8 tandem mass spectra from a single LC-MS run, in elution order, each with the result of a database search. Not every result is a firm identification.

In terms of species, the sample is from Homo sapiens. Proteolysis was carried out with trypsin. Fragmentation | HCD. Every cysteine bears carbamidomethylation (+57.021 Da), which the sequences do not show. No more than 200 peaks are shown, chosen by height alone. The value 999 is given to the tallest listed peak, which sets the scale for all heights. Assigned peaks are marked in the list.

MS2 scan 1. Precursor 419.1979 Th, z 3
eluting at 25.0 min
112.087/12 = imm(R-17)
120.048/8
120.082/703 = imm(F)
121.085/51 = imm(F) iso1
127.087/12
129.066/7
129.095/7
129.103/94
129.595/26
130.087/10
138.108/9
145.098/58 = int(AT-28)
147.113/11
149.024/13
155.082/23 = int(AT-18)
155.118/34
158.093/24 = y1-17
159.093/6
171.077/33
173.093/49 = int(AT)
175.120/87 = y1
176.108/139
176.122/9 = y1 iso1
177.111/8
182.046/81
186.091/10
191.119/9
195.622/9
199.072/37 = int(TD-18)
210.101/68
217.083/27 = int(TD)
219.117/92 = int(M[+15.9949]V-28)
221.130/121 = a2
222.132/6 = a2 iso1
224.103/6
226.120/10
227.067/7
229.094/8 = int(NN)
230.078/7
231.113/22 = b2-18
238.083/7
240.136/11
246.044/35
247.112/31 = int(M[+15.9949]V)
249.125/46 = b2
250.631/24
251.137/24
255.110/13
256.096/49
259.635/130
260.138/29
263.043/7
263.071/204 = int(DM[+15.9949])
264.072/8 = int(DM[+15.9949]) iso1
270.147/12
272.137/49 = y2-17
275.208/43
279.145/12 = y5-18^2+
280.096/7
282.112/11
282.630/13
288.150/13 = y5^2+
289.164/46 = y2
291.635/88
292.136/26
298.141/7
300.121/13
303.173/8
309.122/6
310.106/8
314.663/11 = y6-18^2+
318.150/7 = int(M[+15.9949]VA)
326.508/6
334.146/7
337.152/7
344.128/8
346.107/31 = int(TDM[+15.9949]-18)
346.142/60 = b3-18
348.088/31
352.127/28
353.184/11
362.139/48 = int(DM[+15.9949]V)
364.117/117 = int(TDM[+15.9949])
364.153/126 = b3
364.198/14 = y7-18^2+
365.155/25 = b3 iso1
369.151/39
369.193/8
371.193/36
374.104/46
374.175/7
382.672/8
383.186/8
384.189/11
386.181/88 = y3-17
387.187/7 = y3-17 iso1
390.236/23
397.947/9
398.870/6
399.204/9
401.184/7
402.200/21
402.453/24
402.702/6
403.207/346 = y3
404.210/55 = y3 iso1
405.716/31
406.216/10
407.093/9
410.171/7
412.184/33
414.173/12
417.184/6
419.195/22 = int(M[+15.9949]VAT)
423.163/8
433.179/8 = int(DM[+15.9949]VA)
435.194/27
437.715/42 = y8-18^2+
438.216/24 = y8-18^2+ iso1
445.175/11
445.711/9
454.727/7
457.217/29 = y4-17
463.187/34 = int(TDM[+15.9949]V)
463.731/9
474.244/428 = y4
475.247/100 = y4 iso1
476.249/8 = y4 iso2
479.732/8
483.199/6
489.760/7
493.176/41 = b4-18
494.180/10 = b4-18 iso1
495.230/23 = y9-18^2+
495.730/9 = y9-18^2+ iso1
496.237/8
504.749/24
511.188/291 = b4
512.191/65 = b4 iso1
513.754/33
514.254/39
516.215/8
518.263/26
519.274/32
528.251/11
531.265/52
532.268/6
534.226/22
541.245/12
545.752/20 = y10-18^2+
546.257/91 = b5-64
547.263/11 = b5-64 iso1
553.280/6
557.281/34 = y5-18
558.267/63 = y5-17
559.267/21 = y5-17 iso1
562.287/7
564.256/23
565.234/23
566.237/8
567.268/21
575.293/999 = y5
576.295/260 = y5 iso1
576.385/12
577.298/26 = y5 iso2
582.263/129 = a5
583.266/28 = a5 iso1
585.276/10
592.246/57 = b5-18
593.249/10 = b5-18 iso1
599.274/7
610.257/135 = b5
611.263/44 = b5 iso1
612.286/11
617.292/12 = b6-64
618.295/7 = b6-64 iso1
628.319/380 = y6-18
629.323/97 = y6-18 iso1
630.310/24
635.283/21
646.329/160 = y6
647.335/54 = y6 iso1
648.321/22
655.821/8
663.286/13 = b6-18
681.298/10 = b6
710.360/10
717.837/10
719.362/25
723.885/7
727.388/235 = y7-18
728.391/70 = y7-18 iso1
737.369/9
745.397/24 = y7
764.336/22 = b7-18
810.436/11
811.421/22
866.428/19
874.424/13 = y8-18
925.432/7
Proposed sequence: FTDM[+15.9949]VATANNR
Reliability: 99%
Also possible: none in contention
Chemical formula: C51H82N16O19S
Calculated monoisotopic mass: 1254.5663 Da
Observed mass: 1254.572 Da

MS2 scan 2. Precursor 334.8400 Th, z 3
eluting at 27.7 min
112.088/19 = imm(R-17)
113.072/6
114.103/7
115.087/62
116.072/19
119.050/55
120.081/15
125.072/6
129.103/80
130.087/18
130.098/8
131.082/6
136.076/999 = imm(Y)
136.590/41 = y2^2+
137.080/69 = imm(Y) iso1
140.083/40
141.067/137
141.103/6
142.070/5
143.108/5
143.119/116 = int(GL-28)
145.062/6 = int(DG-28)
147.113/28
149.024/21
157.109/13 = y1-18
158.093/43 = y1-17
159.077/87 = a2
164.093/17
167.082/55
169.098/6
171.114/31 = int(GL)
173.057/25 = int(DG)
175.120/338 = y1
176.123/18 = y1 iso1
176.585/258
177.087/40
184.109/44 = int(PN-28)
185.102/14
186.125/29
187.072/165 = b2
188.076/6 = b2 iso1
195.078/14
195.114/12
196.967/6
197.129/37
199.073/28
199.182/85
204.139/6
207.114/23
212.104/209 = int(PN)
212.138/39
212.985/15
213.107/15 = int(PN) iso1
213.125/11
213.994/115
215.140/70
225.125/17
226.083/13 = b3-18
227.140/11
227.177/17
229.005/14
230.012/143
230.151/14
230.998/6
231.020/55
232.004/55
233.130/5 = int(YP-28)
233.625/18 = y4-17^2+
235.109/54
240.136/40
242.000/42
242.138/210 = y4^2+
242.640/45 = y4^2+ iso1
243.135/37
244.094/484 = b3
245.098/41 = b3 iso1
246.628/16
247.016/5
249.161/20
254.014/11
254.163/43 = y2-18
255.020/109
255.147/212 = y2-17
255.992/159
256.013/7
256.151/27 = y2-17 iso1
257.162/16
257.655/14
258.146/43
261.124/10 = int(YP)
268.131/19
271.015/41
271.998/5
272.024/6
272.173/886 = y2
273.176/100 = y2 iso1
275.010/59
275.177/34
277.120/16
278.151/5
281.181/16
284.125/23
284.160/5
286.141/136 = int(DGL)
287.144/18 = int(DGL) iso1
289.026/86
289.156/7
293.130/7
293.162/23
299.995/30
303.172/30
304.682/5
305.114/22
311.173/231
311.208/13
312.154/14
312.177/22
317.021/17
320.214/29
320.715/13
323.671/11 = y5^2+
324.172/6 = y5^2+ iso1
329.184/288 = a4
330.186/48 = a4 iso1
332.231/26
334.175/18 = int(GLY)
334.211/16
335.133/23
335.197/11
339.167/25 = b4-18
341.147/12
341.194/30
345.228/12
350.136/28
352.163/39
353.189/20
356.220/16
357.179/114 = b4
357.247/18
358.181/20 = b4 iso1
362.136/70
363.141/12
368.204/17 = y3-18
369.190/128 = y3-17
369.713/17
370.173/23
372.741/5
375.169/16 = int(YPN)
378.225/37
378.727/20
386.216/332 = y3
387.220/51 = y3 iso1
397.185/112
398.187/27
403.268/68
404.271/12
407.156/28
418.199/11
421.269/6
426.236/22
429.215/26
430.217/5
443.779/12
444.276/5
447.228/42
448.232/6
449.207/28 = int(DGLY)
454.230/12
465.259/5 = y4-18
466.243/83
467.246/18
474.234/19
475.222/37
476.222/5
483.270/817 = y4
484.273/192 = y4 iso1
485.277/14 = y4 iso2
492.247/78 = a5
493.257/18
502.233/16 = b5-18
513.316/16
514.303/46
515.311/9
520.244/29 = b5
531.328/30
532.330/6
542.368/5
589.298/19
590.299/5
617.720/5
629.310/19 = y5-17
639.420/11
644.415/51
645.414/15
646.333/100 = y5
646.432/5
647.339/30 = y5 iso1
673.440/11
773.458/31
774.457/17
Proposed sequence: ADGLYPNPR
Reliability: 98%
Also possible: none in contention
Chemical formula: C44H67N13O14
Calculated monoisotopic mass: 1001.4930 Da
Observed mass: 1001.498 Da

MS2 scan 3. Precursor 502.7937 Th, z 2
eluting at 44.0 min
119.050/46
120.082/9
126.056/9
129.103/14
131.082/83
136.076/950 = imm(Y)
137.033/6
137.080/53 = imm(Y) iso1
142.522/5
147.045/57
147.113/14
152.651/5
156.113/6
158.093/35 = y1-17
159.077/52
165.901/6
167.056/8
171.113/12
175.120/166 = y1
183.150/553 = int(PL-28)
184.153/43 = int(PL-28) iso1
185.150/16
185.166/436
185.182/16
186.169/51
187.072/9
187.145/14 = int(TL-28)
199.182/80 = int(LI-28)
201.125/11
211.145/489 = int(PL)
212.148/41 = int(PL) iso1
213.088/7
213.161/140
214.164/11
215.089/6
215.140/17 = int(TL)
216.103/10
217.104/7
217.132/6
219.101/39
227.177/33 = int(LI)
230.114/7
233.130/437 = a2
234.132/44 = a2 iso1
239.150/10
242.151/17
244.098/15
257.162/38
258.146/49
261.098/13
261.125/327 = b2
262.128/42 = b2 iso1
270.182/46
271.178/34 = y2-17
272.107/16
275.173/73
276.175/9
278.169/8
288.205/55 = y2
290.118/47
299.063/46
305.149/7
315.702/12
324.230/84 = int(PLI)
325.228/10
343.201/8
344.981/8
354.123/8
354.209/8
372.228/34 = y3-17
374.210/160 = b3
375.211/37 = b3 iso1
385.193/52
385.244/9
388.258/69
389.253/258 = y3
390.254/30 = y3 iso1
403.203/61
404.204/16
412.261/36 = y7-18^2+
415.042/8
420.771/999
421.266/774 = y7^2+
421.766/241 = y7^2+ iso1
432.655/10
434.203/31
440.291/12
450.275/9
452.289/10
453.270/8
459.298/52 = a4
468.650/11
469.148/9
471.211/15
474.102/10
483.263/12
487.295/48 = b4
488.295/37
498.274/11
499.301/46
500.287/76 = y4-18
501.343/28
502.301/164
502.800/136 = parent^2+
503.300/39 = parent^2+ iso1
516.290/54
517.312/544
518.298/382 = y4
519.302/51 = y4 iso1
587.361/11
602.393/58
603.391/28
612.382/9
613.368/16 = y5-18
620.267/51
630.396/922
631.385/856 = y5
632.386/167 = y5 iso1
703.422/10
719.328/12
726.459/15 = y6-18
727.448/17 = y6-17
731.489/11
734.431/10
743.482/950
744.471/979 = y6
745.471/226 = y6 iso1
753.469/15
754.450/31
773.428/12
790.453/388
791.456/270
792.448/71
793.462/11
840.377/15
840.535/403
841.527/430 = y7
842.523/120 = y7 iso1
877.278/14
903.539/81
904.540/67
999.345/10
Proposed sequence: YPLIQ[+0.9840]TLR
Reliability: 70%
Also possible: YPLIQTLR with an M+1 precursor (confidence 30%)
Deamidation and a 13C precursor both add about 1 Da.
Observed mass: 1003.573 Da

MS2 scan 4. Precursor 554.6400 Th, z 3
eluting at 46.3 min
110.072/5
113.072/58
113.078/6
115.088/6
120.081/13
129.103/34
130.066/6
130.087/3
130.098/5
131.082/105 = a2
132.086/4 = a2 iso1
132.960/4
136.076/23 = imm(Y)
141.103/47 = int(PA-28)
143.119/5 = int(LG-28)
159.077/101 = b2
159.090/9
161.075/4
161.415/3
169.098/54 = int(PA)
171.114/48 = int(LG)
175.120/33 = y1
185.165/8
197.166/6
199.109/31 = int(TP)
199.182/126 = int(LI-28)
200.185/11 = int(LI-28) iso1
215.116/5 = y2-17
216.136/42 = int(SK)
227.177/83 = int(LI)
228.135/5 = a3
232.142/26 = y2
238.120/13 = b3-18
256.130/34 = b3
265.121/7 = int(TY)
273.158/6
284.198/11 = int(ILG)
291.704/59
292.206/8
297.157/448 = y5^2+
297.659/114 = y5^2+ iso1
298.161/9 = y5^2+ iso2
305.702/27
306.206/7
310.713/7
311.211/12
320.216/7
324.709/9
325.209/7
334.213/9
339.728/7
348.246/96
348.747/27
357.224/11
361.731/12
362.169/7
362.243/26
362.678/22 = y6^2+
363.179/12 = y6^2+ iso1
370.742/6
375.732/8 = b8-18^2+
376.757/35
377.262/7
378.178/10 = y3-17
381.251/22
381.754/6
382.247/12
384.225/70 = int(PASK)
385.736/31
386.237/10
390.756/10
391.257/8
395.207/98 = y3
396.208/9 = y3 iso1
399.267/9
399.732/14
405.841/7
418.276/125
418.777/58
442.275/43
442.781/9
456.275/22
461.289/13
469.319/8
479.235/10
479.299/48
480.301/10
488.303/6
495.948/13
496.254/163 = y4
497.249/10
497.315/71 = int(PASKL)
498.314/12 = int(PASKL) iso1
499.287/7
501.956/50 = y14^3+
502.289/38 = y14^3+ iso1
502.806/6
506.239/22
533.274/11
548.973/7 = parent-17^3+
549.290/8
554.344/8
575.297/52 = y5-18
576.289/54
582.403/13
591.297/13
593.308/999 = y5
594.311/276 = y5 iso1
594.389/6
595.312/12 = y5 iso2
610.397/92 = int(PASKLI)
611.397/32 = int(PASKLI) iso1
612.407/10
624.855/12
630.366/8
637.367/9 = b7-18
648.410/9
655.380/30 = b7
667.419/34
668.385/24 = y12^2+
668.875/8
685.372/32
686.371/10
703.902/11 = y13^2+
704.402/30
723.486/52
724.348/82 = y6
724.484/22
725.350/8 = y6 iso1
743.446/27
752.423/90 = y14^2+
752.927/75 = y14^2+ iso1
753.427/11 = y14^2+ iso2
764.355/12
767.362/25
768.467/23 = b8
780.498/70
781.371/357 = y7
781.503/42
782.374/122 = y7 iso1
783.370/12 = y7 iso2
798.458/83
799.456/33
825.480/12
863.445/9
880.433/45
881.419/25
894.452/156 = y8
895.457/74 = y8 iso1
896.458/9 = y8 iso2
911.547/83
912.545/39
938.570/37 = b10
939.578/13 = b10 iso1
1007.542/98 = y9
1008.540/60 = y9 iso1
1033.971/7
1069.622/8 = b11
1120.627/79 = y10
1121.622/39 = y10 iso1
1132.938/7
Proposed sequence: GTPASKLILGMPTYGR
Reliability: 90%
Also possible: none in contention
Chemical formula: C74H124N20O21S
Calculated monoisotopic mass: 1660.8971 Da
Observed mass: 1660.898 Da

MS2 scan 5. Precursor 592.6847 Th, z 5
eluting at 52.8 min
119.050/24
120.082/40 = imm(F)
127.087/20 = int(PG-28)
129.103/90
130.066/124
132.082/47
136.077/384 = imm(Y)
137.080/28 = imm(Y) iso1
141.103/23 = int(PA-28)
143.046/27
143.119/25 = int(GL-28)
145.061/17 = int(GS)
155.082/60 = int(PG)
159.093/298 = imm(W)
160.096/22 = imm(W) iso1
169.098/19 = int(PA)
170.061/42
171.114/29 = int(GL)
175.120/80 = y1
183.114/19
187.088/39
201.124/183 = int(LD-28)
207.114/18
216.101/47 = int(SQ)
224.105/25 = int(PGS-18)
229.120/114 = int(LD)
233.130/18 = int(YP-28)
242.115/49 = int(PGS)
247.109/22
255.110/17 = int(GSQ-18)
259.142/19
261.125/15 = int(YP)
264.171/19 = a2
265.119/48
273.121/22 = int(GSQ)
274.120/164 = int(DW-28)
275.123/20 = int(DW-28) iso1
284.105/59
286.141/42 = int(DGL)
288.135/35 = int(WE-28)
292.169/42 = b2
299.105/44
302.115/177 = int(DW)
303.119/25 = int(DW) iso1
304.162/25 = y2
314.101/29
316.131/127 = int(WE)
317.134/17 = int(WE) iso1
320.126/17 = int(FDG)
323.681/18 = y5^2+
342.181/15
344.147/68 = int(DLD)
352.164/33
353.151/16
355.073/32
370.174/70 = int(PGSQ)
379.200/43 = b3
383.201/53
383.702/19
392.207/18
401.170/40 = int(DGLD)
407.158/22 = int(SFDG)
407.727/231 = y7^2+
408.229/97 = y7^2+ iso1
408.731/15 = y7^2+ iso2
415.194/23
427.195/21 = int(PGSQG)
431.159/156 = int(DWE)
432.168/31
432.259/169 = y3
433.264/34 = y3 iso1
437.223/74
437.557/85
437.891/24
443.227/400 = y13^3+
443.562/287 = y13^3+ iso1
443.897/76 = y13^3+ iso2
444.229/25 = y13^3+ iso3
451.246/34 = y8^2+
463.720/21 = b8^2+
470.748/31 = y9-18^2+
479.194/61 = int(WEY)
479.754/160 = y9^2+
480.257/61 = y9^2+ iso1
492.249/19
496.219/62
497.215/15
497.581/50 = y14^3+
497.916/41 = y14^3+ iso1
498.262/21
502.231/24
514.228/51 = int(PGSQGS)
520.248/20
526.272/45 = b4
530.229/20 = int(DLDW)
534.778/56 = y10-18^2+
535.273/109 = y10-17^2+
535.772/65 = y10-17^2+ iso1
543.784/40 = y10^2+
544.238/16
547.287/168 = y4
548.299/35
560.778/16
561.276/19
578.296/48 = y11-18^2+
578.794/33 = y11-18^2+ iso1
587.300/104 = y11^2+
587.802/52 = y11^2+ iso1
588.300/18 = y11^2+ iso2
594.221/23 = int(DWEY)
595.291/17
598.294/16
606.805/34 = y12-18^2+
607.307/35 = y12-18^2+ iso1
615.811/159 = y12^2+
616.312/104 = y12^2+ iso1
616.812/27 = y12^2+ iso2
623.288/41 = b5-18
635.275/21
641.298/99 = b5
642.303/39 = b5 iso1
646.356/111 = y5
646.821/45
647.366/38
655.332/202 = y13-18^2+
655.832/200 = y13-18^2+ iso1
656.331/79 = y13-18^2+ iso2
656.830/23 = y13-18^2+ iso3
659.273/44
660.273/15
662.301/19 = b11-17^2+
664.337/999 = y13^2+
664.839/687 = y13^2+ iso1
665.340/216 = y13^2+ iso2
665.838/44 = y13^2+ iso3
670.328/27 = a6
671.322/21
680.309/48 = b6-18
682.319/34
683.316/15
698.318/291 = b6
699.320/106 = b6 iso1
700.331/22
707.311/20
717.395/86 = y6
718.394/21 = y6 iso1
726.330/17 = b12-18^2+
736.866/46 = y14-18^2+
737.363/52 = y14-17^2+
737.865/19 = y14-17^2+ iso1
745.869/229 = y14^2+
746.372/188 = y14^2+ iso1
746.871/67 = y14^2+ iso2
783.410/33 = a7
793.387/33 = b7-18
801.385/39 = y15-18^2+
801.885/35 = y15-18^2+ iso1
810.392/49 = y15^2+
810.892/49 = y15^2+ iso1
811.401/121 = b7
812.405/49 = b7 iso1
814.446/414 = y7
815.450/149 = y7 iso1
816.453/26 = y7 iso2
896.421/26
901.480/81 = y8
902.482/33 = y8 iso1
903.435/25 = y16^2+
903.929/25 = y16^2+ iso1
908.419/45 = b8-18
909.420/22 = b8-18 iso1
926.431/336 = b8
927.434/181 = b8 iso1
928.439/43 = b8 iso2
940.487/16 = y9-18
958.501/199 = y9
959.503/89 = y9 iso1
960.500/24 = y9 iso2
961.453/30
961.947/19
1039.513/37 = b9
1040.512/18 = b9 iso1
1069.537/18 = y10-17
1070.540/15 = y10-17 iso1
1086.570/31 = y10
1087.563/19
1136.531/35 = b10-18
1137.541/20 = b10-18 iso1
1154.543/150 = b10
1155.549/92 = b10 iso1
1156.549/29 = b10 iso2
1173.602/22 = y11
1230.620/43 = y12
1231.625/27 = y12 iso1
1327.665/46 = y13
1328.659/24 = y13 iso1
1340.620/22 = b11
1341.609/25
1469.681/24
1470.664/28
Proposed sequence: KYSFDGLDLDWEYPGSQGSPAVDKER
Reliability: 99%
Also possible: none in contention
Chemical formula: C132H191N33O45
Calculated monoisotopic mass: 2958.3672 Da
Observed mass: 2958.387 Da

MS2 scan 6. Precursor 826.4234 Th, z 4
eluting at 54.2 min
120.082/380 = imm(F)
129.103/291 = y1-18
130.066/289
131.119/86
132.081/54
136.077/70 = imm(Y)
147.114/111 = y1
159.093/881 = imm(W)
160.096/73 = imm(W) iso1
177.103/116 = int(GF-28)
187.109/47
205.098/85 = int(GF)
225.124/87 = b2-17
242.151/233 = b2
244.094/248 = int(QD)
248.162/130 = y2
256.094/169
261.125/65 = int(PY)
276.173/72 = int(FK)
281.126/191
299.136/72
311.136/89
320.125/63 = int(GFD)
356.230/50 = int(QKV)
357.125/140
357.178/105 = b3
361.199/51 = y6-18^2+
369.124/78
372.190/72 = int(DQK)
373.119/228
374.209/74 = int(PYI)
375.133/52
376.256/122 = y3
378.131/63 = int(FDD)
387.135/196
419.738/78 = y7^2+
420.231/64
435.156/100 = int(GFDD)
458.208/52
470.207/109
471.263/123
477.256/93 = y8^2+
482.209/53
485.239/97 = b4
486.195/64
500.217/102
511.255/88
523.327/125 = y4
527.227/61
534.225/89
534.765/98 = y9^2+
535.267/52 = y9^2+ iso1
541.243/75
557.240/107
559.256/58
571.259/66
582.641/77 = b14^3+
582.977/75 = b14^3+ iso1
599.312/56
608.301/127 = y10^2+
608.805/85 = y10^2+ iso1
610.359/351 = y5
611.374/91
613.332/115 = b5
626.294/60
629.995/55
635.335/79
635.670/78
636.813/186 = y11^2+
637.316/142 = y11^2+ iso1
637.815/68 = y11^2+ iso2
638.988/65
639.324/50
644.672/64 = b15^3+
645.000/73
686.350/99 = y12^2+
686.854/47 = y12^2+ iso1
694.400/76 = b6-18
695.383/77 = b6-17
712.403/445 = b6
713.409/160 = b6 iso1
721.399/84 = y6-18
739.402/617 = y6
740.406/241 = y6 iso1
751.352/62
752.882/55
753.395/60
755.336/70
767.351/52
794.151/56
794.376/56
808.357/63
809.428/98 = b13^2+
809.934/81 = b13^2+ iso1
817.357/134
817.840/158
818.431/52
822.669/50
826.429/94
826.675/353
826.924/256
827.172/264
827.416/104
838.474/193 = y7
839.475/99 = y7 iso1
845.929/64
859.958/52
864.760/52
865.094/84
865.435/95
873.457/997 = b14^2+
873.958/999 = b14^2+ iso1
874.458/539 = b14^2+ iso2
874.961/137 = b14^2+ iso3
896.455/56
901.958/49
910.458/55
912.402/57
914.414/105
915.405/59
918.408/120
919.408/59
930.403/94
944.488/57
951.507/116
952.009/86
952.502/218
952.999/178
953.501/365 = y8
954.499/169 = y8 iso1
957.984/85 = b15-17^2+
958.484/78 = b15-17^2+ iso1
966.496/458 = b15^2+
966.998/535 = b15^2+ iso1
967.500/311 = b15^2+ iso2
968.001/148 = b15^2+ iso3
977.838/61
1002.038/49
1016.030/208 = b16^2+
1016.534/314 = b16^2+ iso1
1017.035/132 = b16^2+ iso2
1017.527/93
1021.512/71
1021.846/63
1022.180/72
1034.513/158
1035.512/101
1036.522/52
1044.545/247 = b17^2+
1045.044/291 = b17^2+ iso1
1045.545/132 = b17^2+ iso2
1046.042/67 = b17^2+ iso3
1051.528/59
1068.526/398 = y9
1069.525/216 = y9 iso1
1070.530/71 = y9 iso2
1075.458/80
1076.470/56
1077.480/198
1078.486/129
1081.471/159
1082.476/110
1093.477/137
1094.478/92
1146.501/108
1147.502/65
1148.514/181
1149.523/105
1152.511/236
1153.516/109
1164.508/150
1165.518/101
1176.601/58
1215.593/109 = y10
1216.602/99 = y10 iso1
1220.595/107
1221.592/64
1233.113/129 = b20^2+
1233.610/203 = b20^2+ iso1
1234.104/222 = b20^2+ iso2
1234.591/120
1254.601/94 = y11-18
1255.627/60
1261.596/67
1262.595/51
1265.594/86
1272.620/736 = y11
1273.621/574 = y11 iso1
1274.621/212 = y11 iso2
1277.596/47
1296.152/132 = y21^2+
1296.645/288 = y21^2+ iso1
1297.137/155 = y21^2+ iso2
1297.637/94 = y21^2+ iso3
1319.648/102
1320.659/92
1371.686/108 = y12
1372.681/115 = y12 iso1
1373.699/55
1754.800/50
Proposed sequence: IQDQKVPYIFRDNQWVGFDDVESFKTK
Reliability: 99%
Also possible: none in contention
Chemical formula: C152H224N38O45
Calculated monoisotopic mass: 3301.6408 Da
Observed mass: 3301.664 Da

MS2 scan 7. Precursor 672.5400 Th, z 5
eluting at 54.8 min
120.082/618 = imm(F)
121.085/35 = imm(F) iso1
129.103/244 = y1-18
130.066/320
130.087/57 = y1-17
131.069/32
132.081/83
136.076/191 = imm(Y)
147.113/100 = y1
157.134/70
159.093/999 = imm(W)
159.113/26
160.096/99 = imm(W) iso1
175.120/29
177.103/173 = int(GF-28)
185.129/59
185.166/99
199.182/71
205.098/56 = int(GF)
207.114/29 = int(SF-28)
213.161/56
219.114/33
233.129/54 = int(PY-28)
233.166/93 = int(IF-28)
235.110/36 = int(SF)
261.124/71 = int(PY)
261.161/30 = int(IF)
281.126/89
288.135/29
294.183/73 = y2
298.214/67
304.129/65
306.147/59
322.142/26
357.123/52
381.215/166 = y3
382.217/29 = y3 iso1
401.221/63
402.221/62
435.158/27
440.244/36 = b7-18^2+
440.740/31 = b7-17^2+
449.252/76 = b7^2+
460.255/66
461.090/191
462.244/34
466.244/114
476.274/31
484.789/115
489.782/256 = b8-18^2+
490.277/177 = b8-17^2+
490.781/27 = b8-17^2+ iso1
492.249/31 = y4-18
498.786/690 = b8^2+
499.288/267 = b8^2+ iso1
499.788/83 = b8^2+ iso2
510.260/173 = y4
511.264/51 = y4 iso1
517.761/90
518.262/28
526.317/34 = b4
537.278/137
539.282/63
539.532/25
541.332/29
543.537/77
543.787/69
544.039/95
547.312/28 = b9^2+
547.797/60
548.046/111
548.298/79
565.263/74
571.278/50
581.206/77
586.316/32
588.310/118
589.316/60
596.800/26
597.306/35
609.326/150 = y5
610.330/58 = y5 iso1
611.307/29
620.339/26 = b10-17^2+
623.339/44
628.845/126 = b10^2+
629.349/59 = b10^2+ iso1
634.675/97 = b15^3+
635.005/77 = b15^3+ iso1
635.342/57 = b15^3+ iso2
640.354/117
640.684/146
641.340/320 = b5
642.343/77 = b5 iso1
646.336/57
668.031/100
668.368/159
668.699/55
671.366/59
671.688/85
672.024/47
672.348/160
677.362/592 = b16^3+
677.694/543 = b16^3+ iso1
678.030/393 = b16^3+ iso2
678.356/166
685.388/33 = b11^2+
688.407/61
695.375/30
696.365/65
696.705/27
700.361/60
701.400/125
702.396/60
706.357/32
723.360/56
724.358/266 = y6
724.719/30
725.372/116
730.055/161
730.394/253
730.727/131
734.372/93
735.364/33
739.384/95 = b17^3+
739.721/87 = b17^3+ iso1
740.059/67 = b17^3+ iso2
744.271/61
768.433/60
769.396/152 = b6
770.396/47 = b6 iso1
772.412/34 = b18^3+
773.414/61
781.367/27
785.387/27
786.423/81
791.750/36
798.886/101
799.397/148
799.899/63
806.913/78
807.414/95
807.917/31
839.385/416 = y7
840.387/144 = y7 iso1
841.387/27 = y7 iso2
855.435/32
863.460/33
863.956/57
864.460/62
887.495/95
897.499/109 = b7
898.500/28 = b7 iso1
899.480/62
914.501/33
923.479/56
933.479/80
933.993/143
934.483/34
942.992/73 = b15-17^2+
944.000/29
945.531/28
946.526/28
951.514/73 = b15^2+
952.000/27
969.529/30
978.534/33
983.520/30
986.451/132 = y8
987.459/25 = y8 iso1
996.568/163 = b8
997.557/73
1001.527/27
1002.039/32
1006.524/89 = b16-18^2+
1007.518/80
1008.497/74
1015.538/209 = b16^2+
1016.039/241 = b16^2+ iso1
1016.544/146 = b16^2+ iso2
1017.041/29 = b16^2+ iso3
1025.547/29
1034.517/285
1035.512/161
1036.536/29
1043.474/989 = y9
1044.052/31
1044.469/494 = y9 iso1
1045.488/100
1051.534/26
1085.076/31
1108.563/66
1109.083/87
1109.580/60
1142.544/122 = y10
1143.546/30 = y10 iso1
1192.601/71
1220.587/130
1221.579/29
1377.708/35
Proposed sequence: QRIQDQKVPYIFRDNQWVGFDDVESFK with an M+1 precursor
Reliability: 70%
Also possible: QRIQDQKVPYIFRDNQ[+0.9840]WVGFDDVESFK (confidence 10%); QRIQDQKVPYIFRDN[+0.9840]QWVGFDDVESFK (confidence 5%)
Observed mass: 3357.664 Da (M+1 peak)

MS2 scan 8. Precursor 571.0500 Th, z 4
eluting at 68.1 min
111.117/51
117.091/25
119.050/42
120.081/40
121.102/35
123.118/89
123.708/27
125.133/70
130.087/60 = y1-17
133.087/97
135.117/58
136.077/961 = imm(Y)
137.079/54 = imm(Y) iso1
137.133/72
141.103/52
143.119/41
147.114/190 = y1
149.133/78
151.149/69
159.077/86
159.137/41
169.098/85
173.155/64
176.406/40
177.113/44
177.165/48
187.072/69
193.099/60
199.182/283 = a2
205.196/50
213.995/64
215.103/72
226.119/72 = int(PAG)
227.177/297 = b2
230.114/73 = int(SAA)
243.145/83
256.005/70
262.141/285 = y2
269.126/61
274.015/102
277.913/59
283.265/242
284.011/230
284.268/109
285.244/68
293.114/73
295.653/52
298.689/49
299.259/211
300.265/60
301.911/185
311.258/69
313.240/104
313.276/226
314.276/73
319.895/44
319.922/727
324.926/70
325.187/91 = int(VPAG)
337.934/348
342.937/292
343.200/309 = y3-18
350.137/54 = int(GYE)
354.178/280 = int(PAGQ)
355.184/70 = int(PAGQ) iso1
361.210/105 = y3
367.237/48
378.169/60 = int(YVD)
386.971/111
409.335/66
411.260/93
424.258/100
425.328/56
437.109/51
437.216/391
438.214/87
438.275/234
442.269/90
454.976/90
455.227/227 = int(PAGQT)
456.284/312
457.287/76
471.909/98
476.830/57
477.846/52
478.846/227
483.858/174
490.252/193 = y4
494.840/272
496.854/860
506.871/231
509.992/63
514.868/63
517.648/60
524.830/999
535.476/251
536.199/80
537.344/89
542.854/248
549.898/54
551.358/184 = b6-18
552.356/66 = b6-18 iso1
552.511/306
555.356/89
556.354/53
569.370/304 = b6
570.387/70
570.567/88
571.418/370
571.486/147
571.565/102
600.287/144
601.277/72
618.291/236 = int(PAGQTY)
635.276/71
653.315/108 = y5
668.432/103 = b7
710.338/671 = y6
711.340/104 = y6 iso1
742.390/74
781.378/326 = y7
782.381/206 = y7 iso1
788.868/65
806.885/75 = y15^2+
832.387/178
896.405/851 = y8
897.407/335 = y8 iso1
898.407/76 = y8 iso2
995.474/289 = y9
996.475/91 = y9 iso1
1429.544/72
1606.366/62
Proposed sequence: LLLSAAVPAGQTYVDAGYEVDK with an M+1 precursor
Reliability: 50%
Also possible: LLLSAAVPAGQ[+0.9840]TYVDAGYEVDK (confidence 40%)
Deamidation and a 13C precursor both add about 1 Da.
Observed mass: 2280.171 Da (M+1 peak)